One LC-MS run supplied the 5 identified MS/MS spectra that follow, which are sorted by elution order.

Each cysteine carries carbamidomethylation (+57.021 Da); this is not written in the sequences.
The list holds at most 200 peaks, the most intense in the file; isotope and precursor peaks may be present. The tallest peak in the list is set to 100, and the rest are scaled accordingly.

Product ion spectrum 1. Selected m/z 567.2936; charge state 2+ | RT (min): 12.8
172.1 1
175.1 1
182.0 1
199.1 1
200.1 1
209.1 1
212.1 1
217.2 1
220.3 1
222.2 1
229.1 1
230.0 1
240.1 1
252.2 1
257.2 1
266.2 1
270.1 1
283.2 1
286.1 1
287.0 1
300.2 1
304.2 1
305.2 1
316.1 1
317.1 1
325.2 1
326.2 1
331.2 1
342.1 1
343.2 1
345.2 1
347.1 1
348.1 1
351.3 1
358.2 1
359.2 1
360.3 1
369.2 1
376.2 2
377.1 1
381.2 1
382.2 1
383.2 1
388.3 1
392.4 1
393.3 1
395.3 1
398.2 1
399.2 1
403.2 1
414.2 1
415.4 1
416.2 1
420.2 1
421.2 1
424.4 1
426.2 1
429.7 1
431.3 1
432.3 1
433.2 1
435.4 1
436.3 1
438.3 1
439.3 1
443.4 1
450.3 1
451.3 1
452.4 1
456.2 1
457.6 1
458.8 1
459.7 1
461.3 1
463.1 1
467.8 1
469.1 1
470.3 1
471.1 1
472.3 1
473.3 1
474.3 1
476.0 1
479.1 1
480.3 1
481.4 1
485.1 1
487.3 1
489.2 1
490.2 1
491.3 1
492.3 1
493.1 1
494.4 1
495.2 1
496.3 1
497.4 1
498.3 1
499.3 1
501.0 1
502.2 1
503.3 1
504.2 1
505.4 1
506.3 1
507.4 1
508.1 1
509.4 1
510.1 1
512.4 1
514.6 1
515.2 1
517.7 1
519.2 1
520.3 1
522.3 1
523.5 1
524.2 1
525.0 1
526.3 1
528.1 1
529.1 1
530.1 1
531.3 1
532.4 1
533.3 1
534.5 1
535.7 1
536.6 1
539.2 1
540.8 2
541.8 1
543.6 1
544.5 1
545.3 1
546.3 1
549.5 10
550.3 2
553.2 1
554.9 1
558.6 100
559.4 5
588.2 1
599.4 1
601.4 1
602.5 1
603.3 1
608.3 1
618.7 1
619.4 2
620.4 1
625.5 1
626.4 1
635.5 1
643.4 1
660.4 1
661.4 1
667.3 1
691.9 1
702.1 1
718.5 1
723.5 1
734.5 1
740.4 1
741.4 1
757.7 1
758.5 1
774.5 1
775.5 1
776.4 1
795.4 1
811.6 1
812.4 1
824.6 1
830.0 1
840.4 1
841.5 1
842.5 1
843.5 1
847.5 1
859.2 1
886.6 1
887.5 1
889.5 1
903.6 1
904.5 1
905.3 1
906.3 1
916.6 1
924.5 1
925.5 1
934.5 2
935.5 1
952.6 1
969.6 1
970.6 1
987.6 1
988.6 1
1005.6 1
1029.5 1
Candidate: QASEVQDTKK
Confidence: highly likely, 90%
Could also be: none found
Labelled peaks:
934.5  y8
558.6  parent-H2O++
935.5  y8 iso1

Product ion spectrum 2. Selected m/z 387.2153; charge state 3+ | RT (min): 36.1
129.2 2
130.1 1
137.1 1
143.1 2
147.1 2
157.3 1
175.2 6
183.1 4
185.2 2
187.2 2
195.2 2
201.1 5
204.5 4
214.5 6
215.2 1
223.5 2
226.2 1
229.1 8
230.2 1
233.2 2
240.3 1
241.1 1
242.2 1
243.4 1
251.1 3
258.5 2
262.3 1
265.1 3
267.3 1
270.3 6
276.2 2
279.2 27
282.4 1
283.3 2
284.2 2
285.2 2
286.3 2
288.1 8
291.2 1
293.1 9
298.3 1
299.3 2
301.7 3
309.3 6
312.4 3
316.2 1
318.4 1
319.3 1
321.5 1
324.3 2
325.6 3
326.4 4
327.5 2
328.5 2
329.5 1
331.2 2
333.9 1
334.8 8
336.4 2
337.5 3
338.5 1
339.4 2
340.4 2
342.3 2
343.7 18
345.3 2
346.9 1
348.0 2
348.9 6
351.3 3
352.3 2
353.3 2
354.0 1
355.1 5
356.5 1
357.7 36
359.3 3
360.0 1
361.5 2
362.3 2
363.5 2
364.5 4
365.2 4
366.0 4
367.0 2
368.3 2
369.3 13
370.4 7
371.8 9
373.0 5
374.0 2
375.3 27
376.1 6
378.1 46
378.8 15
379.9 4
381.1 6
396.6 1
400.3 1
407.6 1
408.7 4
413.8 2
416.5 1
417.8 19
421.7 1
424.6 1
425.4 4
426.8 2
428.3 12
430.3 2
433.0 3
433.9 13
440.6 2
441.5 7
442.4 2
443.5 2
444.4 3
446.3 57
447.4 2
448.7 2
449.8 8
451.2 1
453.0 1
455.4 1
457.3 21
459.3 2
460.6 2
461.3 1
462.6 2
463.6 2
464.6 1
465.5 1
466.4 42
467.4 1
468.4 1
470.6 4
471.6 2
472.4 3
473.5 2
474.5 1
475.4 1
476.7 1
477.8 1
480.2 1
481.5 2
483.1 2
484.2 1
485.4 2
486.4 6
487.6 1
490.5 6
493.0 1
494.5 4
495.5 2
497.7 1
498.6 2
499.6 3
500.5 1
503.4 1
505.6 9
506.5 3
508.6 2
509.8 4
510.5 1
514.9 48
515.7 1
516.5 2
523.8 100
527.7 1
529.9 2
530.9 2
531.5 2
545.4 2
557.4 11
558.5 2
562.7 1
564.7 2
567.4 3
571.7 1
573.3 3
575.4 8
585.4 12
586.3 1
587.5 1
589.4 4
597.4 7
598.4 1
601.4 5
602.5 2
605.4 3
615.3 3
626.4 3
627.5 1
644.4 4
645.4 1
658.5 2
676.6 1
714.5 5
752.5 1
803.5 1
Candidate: LDKEVEGTIR
Confidence: almost certain, 99%
Could also be: none found
Labelled peaks:
175.2  y1
446.3  y4
575.4  y5
466.4  y8++
523.8  y9++
229.1  b2
585.4  b5
293.1  b5++
714.5  b6
357.7  b6++
279.2  y5-H2O++
457.3  y8-H2O++
514.9  y9-H2O++
288.1  y2 or y5++
447.4  y4 iso1
586.3  b5 iso1

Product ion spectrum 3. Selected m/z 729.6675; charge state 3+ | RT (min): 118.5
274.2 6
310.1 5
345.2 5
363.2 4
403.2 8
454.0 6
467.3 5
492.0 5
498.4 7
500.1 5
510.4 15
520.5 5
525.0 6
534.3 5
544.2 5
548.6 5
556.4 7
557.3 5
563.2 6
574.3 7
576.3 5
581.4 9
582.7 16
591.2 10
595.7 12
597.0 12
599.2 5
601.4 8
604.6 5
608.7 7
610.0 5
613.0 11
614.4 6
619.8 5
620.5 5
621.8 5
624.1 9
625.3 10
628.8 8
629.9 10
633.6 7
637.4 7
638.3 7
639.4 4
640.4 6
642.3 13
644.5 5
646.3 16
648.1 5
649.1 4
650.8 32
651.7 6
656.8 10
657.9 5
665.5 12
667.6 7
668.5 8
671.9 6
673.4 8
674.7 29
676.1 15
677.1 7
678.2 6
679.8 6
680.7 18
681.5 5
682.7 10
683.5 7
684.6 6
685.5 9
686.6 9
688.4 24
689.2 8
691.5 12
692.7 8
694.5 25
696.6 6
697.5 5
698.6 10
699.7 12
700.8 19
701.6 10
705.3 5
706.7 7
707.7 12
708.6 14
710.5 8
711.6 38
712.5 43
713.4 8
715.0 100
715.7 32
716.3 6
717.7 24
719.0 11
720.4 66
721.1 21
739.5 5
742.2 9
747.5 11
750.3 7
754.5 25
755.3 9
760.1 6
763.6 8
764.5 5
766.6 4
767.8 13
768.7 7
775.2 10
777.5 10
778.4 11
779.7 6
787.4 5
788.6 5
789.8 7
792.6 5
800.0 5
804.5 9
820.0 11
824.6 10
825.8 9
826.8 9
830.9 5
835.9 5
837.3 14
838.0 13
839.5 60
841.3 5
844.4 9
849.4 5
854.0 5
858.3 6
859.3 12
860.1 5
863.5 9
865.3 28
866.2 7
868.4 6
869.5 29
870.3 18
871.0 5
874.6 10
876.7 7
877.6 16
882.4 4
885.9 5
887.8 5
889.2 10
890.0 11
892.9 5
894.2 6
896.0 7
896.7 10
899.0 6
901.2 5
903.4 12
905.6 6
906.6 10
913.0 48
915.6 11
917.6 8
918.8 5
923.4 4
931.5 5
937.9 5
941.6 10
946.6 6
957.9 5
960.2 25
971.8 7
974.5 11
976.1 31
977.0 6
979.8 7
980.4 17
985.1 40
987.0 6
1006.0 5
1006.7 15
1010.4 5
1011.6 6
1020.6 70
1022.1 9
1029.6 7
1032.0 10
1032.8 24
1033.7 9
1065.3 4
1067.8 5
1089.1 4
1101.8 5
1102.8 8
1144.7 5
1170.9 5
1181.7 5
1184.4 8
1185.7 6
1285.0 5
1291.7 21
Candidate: RLEEEGYEWVKEEFGSAE
Confidence: almost certain, 99%
Could also be: none found
Labelled peaks:
363.2  y4
591.2  y10++
597.0  b9++
1291.7  b10
646.3  b10++
839.5  b13++
913.0  b14++
941.6  b15++
985.1  b16++
1020.6  b17++
976.1  b16-H2O++
510.4  y5 or b4-H2O

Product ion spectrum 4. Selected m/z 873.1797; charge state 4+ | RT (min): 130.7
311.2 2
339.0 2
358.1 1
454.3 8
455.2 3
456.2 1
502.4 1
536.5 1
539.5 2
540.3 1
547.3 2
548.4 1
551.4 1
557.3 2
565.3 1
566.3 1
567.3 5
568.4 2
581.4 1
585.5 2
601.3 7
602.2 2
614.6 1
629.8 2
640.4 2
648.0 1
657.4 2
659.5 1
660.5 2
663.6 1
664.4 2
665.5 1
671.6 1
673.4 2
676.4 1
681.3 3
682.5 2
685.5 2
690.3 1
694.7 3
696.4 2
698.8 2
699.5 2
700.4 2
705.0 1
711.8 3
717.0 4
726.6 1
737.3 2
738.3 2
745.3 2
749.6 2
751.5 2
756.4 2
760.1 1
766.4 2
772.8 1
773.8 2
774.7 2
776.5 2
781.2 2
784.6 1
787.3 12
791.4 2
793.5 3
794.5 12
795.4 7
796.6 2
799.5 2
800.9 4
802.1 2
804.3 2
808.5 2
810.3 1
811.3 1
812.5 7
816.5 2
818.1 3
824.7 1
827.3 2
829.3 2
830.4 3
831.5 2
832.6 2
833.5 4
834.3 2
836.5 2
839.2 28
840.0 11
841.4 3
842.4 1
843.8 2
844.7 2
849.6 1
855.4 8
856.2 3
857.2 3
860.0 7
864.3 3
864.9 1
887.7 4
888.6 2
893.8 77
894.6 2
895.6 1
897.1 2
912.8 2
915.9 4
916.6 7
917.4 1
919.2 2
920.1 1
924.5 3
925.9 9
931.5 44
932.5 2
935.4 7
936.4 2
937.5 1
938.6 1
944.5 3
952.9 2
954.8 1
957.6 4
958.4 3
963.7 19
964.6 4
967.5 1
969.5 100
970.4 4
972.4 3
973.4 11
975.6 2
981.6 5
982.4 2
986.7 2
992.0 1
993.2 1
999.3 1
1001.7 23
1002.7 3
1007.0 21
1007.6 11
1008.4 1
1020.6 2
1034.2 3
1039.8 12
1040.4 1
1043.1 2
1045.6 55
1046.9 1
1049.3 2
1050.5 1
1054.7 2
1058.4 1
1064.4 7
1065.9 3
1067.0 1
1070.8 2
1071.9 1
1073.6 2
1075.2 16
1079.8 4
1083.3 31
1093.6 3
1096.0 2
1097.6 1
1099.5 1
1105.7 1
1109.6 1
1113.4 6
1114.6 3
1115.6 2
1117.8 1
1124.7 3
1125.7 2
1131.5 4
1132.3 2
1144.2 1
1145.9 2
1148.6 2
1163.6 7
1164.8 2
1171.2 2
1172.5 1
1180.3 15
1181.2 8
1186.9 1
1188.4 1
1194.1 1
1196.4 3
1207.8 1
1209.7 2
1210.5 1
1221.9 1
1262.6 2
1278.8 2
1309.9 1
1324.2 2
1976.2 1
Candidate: ENIDLNIYRPLFGNGSSPDEWKDEVPSIER
Confidence: almost certain, 99%
Could also be: none found
Labelled peaks:
601.3  y5
944.5  y8
915.9  y16++
973.4  y17++
1001.7  y18++
1075.2  y19++
1180.3  y21++
787.3  y21+++
839.2  y22+++
931.5  y24+++
969.5  y25+++
1007.0  y26+++
1045.6  y27+++
1083.3  y28+++
699.5  b6
830.4  b14++
454.3  b4-H2O
567.3  b5-H2O
681.3  b6-H2O
794.5  b7-H2O
893.8  y23+++ or b16-H2O++
568.4  b5-H2O iso1
602.2  y5 iso1
682.5  b6-H2O iso1

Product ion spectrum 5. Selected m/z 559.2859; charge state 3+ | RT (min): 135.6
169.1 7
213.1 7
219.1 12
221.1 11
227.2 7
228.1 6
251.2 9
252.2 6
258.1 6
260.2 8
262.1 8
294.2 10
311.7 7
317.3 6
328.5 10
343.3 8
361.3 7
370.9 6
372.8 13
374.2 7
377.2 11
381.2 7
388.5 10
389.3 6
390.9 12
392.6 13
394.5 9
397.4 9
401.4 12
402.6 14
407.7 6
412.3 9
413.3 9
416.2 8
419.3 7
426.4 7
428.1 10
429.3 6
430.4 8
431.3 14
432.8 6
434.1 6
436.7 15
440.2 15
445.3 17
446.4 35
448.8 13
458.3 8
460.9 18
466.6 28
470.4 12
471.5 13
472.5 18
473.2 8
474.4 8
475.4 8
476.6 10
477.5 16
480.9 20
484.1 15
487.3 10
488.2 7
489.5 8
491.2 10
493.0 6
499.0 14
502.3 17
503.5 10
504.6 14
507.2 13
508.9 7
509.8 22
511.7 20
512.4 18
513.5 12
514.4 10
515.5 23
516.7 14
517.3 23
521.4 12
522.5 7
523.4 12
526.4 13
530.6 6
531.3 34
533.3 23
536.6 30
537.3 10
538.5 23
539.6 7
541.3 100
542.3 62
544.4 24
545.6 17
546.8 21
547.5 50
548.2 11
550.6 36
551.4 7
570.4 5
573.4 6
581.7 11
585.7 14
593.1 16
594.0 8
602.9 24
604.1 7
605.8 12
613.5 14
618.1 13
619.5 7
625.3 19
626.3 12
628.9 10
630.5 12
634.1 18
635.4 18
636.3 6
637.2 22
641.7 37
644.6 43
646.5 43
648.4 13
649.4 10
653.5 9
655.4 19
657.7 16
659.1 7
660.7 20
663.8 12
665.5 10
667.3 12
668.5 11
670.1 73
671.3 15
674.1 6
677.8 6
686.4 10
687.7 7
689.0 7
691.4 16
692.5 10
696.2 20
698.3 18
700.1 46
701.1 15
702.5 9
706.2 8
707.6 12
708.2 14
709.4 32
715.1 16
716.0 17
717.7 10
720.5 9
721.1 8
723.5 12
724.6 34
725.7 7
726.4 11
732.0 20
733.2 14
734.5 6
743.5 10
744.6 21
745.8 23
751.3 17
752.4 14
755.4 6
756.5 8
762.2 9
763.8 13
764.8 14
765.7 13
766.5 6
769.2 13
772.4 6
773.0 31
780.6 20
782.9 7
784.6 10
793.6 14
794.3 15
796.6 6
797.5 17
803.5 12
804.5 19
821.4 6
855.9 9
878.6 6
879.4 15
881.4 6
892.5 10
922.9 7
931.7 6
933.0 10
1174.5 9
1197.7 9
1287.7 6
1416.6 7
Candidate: ETPVEVEFDQIEKL
Confidence: highly likely, 90%
Could also be: none found
Labelled peaks:
260.2  y2
502.3  y4
630.5  y5
892.5  y7
446.4  y7++
625.3  y10++
723.5  y12++
655.4  b6
1174.5  b10
1287.7  b11
644.6  b11++
1416.6  b12
773.0  b13++
213.1  b2-H2O
700.1  b12-H2O++

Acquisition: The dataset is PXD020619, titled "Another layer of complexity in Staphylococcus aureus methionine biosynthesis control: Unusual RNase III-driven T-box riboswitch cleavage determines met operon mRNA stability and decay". The sample originates from Staphylococcus aureus subsp. aureus str. Newman. Protein digestion was performed with trypsin. Frag. method: CID. Fragments were measured at unit resolution, so match them within 0.5 m/z.